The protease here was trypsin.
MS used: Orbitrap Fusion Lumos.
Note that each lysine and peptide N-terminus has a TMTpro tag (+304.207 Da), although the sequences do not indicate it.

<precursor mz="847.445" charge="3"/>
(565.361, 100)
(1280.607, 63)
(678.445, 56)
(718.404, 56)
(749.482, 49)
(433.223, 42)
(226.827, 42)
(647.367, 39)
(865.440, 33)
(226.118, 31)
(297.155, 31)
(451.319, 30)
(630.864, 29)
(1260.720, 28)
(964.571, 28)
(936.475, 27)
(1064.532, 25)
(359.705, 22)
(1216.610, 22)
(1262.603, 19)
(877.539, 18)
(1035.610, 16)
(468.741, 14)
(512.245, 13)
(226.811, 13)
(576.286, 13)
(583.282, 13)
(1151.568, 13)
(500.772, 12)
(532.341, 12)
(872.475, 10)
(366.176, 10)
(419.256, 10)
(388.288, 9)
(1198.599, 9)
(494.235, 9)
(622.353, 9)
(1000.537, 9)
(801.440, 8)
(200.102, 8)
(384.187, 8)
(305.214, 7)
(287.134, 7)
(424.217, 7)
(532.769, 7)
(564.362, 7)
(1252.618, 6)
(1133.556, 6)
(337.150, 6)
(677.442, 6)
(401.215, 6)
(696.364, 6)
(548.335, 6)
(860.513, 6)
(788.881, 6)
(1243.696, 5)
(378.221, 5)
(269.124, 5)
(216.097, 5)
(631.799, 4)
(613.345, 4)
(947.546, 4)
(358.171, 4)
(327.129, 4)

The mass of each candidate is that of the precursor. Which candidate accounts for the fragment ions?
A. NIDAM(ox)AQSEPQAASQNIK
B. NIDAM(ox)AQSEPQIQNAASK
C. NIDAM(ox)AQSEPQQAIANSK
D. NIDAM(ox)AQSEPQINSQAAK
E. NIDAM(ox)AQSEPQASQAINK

Candidate E.

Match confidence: 99%
Marked peaks: 565.36 y_2 | 1280.61 b_9 | 678.45 y_3 | 718.40 b_4 | 749.48 y_4 | 647.37 b_3 | 865.44 b_5 | 226.12 internal PQ | 297.16 internal PQA | 451.32 y_1 | 630.86 y_9^2 | 1260.72 y_9 | 964.57 y_6 | 936.48 b_6 | 1064.53 b_7 | 1216.61 b_9-CH4SO | 1262.60 b_9-H2O | 877.54 y_5 | 1035.61 y_7 | 512.25 internal PQASQ | 583.28 internal PQASQA | 1151.57 b_8 | 532.34 b_2 | 872.48 b_6-CH4SO | 419.26 b_1 | 622.35 y_9-NH3^2 | 1000.54 b_7-CH4SO | 801.44 b_5-CH4SO | 200.10 internal AQ | 384.19 internal PQAS | 305.21 tag ion | 287.13 internal AQS | 1252.62 a_9 | 1133.56 b_8-H2O | 548.34 y_2-NH3 | 860.51 y_5-NH3 | 1243.70 y_9-NH3 | 269.12 internal AQS-H2O | 216.10 internal QS | 947.55 y_6-NH3 | 358.17 internal ASQA